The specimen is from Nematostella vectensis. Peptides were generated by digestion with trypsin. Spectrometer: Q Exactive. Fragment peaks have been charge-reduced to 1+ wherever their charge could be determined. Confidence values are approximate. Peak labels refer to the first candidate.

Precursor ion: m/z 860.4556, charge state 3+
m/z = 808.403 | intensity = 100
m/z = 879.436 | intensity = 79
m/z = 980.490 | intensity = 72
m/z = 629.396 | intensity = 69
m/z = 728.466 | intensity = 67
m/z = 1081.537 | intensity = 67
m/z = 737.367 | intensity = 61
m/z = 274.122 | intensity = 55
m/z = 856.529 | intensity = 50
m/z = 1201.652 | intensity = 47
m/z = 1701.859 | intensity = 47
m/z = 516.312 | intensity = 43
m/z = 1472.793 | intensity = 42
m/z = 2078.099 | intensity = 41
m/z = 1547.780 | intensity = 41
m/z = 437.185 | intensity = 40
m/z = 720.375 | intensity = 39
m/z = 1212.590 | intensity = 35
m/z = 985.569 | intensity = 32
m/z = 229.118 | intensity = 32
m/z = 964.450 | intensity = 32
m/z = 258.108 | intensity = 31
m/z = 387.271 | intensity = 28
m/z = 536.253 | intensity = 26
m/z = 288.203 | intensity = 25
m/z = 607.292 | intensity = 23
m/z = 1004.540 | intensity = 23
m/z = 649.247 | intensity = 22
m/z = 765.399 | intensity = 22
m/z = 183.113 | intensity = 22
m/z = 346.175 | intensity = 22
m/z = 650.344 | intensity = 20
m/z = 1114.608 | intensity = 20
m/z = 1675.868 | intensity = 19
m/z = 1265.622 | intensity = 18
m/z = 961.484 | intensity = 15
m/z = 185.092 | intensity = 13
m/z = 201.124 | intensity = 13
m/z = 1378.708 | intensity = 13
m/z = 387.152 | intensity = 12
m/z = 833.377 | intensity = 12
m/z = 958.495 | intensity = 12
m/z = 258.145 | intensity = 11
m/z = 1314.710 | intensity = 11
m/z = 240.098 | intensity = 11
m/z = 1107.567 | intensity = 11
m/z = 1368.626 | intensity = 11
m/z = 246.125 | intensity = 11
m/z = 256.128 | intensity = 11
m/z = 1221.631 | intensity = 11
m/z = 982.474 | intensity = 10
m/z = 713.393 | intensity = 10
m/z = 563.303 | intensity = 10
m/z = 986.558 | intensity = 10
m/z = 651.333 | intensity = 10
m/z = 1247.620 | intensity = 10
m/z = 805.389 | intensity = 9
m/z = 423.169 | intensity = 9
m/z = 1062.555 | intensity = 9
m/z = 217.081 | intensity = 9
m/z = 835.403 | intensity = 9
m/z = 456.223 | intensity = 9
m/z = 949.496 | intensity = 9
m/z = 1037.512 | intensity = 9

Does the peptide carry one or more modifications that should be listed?
Nope.

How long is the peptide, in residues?
Residue count: 23.

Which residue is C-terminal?
Arginine, symbol R.

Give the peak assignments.
288.203 is y2; 387.271 is y3; 516.312 is y4; 629.396 is y5; 728.466 is y6; 856.529 is y7; 985.569 is y8; 1114.608 is y9; 1201.652 is y10; 1314.710 is y11; 1472.793 is y13; 2078.099 is y19; 229.118 is b2; 1107.567 is b10; 1265.622 is b12; 1378.708 is b13; 1247.620 is b12-H2O; 201.124 is a2; 387.152 is internal EEQ

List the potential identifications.
IDSWAAVNHLSALSEEQVLEVIR
Estimated probability: 0.99